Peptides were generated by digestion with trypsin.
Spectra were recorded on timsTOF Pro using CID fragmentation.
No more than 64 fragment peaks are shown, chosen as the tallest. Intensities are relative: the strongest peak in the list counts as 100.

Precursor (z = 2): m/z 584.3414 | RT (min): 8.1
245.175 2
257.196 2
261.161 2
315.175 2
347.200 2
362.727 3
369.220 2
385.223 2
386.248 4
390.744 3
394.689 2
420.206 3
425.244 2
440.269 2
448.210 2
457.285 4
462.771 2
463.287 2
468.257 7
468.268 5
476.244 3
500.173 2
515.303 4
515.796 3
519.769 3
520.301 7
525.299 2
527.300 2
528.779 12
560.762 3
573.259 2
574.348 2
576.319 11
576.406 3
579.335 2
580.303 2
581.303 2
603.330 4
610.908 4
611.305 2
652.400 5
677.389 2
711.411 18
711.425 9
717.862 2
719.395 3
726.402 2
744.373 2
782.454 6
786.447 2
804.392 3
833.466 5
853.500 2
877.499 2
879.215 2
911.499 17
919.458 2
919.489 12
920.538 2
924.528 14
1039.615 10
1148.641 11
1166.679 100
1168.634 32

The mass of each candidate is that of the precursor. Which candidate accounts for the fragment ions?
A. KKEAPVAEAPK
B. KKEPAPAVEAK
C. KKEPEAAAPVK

Option A, KKEAPVAEAPK. Per candidate, the matched b and y ions number 7 for A, 4 for B and 4 for C.

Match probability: 99%
What each peak is:
* 711.41 = y7
* 782.45 = y8
* 911.50 = y9
* 520.30 = y10(2+)
* 386.25 = b3
* 457.29 = b4
* 362.73 = b7(2+)
* 924.53 = b9
* 462.77 = b9(2+)
* 369.22 = b3-17